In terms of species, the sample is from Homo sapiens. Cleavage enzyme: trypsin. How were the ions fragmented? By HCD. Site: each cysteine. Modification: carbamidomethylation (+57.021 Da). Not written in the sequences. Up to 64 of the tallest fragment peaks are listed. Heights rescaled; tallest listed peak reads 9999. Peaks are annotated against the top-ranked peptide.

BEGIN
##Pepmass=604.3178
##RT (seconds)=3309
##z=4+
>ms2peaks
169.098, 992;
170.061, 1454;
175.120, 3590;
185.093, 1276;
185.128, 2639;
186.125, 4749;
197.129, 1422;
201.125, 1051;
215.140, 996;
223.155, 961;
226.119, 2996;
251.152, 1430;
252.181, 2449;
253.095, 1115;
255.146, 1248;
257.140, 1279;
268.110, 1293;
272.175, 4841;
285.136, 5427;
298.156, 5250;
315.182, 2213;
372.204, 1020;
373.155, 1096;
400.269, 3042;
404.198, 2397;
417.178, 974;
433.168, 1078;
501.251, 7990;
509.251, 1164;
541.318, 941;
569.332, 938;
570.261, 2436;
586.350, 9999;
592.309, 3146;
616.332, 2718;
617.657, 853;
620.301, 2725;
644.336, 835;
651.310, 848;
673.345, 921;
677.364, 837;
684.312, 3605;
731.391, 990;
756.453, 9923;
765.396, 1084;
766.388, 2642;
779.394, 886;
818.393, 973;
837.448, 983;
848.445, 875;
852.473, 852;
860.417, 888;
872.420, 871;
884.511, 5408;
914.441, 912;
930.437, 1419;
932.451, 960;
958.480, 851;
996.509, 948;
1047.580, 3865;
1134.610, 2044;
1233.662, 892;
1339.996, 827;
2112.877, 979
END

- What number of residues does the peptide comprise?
  The peptide has 20 residues.

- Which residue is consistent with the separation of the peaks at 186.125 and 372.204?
  Subtraction gives 186.079, which matches the residue mass of tryptophan (W) (186.079).

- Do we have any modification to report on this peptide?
  Yes, specifically oxidation on M7.

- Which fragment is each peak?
  175.120 → y1+ +R
272.175 → y2+ +P
400.269 → y3+ +K
586.350 → y4+ +W
756.453 → y6+ +GI
884.511 → y7+ +Q
1047.580 → y8+ +Y
1134.610 → y9+ +S
616.332 → y10++ +P
673.345 → y11++ +N
186.125 → b2+ +GK
372.204 → b3+ +W
592.309 → b10++
255.146 → y2-NH3+
169.098 → b2-NH3+
185.093 → int. PS
315.182 → int. KW
570.261 → int. PPM(+15.99)ID

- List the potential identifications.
  - GKWKPPM(+15.99)IDNPSYQGIWKPR (99%)